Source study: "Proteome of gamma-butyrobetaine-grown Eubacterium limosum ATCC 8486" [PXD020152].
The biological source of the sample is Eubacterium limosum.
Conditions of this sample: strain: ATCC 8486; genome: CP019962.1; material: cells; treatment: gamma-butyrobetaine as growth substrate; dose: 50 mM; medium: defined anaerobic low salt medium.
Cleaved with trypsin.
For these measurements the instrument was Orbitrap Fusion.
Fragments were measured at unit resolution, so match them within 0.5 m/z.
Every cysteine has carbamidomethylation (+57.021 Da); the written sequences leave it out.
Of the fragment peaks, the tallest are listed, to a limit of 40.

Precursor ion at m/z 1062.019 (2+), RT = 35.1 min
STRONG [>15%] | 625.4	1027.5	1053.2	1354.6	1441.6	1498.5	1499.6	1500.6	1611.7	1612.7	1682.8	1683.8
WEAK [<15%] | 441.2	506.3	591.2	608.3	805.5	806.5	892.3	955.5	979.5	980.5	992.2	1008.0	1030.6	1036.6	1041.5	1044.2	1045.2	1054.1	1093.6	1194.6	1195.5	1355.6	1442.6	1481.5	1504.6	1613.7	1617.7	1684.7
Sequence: VNQVAIGSCTNSSWLDLMK (very high)
Calculated monoisotopic mass: 2122.0187 Da
Bonds covered: 13 of 18
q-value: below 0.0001
Precursor neutral mass: 2122.023 Da
Residues whose order the peaks leave open: V1-N2, Q3-V4, D16-K19
Identified fragments: 441.2 b(4)+, 506.3 y(4)+, 608.3 b(6)-NH3+, 625.4 b(6)+, 805.5 y(6)+, 892.3 y(7)+, 955.5 y(17)++, 979.5 y(8)+, 1030.6 b(10)+, 1053.2 prec-H2O++, 1093.6 y(9)+, 1194.6 y(10)+, 1195.5 y(10)+ iso1, 1354.6 y(11)+, 1355.6 y(11)+ iso1, 1441.6 y(12)+, 1442.6 y(12)+ iso1, 1481.5 y(13)-NH3+, 1498.5 y(13)+, 1499.6 y(13)+ iso1, 1504.6 b(14)+, 1611.7 y(14)+, 1612.7 y(14)+ iso1, 1617.7 b(15)+, 1682.8 y(15)+, 1683.8 y(15)+ iso1